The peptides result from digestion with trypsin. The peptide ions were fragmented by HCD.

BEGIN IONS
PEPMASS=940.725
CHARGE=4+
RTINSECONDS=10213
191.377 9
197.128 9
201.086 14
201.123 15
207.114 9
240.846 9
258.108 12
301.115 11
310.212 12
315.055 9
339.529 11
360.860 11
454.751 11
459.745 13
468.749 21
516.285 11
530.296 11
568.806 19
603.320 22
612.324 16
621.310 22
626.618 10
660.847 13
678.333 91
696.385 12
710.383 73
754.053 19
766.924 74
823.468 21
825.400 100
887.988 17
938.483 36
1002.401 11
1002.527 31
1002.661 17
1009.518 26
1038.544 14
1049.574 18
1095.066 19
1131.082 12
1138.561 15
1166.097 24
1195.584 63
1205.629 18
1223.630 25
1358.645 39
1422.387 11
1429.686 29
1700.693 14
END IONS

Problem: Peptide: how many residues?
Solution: Its length is 36 residues.

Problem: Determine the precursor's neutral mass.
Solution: Result 3758.871 Da; calc: (m/z − 1.00728) × 4.

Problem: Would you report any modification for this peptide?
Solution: No modifications to list.

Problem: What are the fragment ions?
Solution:
m/z 621.310: y6
m/z 678.333: y7
m/z 825.400: y8
m/z 938.483: y9
m/z 1009.518: y10
m/z 1138.561: y11
m/z 1195.584: y12
m/z 1358.645: y13
m/z 1429.686: y14
m/z 468.749: b8++
m/z 1049.574: b9
m/z 568.806: b10++
m/z 1223.630: b11
m/z 612.324: b11++
m/z 660.847: b12++
m/z 710.383: b13++
m/z 766.924: b14++
m/z 823.468: b15++
m/z 887.988: b16++
m/z 1002.527: b18++
m/z 1095.066: b20++
m/z 754.053: b21+++
m/z 1166.097: b22++
m/z 459.745: b8-H2O++
m/z 516.285: b9-H2O++
m/z 1205.629: b11-H2O
m/z 603.320: b11-H2O++
m/z 197.128: internal-PV
m/z 201.086: internal-EA
m/z 201.123: internal-SL
m/z 258.108: internal-GEA
m/z 301.115: internal-NDA
m/z 310.212: internal-PVI

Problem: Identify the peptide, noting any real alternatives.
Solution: LRLEEAHSLSSPVIIENDANAAAYGEAIFGGGNAFR
Conf.: 99%

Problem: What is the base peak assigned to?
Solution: The signal at m/z 825.400 corresponds to y8, namely the last 8 residues (FGGGNAFR), charge 1+.

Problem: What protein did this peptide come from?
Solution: Glucokinase, putative (CT2007, Q8KAZ1), residues 105 to 140.